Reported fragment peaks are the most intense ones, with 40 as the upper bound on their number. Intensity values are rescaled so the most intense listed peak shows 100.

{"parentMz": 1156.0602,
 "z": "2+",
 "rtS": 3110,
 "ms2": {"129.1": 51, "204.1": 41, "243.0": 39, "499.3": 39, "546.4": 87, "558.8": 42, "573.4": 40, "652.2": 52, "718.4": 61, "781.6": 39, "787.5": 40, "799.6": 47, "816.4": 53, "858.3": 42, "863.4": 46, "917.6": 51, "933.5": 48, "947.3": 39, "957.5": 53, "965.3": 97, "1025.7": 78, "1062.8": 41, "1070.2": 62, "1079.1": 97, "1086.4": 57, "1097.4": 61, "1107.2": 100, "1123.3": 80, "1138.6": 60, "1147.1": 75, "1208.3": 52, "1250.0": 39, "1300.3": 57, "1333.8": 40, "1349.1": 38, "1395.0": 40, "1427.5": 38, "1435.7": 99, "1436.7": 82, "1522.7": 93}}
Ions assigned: {"y5": 546.4, "y7 +GD": 718.4, "y10 +YTD": 1097.4, "y13 +PIQ": 1435.7, "y14 +S": 1522.7, "b2 +IE": 243.0, "b10": 1086.4, "y1-18": 129.1, "b8-18": 858.3, "parent-18^2+": 1147.1, "y13 M+1": 1436.7}
Top candidate: IESNCELSPIQYTDGDKLSAK, probability 90%
PTMs: none
Molecular formula: C98H159N25O37S
Calculated monoisotopic mass: 2310.1049 Da
Bond coverage: 7 of 20
Source protein: MGC83495 protein (vwa5a.2.L, Q6IND5)
Protein positions: 194-214
Organism: Xenopus laevis
Residues the ladder does not order: I1-E2, S3-L7, P9-I10, Y12-D14, G15-D16, K17-K21

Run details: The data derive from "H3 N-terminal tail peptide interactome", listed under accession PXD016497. The sample was obtained from Xenopus laevis. Experimental condition: material: egg extract; extract: biotinylated H3.3 N-terminal tail peptide pull-down, streptavidin beads. Proteins were cut into peptides with trypsin. The peptide ions were fragmented by HCD; the mass spectrometer was Orbitrap Fusion. The fragment scans are low resolution (about ±0.5 m/z).